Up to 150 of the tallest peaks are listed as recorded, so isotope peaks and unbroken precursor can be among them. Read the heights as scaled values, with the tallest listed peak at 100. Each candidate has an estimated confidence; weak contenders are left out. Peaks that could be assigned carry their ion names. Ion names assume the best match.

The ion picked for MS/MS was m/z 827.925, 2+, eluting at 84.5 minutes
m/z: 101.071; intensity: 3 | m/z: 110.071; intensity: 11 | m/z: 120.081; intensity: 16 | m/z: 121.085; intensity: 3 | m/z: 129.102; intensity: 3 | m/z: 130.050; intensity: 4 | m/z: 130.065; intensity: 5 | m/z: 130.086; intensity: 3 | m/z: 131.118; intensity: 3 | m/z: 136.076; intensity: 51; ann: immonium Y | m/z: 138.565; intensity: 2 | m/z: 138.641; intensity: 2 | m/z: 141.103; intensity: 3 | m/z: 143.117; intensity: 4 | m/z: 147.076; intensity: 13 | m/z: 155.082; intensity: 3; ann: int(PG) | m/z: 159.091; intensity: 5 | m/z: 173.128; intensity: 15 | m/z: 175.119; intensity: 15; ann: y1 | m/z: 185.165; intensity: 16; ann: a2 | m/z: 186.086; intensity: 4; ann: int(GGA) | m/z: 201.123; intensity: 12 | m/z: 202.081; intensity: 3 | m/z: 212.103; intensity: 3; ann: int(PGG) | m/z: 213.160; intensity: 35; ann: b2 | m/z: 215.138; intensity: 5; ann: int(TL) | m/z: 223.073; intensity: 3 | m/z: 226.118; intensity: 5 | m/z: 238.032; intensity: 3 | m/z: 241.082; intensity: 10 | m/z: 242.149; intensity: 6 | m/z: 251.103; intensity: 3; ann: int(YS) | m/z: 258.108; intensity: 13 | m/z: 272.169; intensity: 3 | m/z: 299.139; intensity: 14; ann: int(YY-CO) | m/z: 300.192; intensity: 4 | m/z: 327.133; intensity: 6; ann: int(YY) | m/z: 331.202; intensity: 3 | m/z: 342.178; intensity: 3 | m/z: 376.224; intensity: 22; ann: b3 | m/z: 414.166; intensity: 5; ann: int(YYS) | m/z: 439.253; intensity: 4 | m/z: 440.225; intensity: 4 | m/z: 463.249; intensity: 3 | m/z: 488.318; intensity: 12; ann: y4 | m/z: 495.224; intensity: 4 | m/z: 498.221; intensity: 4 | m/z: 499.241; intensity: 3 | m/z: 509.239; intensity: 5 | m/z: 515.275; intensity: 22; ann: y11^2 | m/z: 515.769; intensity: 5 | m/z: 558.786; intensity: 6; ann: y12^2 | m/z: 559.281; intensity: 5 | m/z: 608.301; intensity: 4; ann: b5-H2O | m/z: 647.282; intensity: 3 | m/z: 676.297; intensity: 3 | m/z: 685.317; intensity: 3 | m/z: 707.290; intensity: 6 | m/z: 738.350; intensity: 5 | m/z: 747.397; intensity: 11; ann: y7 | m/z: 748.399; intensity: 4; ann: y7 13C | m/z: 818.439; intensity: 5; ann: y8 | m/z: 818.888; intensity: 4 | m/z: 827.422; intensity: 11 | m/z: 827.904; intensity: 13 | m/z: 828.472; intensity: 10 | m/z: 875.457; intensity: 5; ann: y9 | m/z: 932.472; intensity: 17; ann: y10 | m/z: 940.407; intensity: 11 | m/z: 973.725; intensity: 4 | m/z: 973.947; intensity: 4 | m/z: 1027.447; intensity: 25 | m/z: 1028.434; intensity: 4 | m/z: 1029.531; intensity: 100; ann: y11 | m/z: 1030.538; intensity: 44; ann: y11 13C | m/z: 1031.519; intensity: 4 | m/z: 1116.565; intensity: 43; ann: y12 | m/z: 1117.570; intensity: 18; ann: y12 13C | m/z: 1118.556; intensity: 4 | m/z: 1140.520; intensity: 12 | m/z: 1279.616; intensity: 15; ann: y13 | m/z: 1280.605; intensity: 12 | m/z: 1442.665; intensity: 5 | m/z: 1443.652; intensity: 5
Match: VLYYSPGGAGSDTLVR, 99%
Mods: none
Molecular formula: C74H115N19O24
Matched intensity: 58%
Cleavages seen: 10 of 15
Protein's organism: Homo sapiens
Neutral mass: 1653.835 Da

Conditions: In terms of species, the sample is from Homo sapiens. Sample details: method: Q Exactive, LC-MS/MS. Peptide fragmentation: HCD.